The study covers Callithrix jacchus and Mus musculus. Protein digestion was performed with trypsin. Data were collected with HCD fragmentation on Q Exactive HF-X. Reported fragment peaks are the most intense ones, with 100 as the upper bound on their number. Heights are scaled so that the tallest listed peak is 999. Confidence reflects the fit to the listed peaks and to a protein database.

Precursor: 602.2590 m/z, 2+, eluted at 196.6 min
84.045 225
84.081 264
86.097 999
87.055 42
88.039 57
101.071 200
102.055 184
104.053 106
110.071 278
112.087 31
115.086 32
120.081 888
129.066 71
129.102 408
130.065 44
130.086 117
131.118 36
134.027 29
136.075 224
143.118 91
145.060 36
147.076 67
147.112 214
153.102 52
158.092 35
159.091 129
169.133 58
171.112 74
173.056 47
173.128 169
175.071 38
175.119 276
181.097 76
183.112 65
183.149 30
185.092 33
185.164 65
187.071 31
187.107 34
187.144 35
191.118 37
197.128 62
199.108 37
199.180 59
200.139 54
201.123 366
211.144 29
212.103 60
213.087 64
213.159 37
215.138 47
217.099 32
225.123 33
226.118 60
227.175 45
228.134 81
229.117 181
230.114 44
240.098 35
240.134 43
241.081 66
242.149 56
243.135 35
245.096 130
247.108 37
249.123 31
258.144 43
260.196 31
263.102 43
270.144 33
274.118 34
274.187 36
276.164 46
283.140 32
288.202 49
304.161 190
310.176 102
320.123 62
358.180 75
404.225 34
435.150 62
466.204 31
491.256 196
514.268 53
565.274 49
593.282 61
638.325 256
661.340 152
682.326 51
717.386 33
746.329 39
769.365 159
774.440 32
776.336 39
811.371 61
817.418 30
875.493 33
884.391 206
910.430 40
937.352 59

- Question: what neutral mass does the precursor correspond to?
  1202.503 Da, where the mass equals 2 times (m/z − 1.00728).

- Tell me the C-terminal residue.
  Arginine, i.e. R.

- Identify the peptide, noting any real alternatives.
  - DGFDMFSQTR - 0.99

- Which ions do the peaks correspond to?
  imm. F = 120.081 | y1 = 175.119 | y5 = 638.325 | imm. Q-NH3 = 84.045 | y7 = 884.391 | imm. Q = 101.071 | y4 = 491.256 | y6 = 769.365 | imm. M = 104.053 | b4 = 435.150 | b3 = 320.123 | a1 = 88.039 | b2 = 173.056 | y2 = 276.164 | a2 = 145.060 | y1-NH3 = 158.092 | y3 = 404.225 | imm. R-NH3 = 112.087

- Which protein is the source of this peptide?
  Target of myb1 like 2 membrane trafficking protein (TOM1L2, A0A2R8MW92, Callithrix jacchus), residues 382 to 391.

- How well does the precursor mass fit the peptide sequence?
  theoretical_mz=602.2586; error=+0.7 ppm.